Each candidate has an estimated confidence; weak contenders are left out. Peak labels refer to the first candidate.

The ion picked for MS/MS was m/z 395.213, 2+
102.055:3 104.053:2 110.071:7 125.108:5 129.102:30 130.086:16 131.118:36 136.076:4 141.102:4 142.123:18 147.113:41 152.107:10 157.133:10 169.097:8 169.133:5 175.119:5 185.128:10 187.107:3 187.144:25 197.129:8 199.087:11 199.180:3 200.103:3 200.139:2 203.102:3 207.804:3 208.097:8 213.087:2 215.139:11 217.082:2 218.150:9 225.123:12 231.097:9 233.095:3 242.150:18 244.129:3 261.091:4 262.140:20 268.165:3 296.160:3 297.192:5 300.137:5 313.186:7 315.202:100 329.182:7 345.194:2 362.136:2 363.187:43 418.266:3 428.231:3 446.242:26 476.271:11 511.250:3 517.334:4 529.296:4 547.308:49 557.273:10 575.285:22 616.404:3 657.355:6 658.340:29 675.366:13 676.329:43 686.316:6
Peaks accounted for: {"y(1) +K": 147.113, "y(2) +A": 218.150, "y(3) +P": 315.202, "y(4) +M": 446.242, "y(5) +E": 575.285, "y(6) +T": 676.329, "b(2) +LT": 215.139, "y(1)-H2O": 129.102, "y(1)-NH3": 130.086, "y(2)-H2O": 200.139, "y(3)-H2O": 297.192, "y(4)-H2O": 428.231, "y(5)-H2O": 557.273, "b(2)-H2O": 197.129, "a(2)": 187.144, "internal PA-CO": 141.102, "internal PA": 169.097, "internal TE-CO": 203.102, "internal TE-H2O": 213.087, "internal TE": 231.097, "internal EM-CO": 233.095, "internal EM": 261.091, "internal MPA": 300.137, "internal TEM": 362.136, "immonium E": 102.055, "immonium M": 104.053}
First choice: LTEMPAK
Est. probability: 0.99
Modifications: none | Chemical formula: C34H60N8O11S | Matched intensity: 51% | Bond coverage: 6 of 6 | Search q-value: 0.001 | Organism: Homo sapiens | Order not fixed by the main ion series: none

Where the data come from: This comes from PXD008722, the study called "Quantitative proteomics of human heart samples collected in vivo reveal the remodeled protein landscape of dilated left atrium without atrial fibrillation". In terms of species, the sample is from Homo sapiens. Experimental condition: material: right atrium biopsy; clinical group: mitral valve regurgitation; fraction: 7. Proteolysis: trypsin. Instrument: Q Exactive, HCD.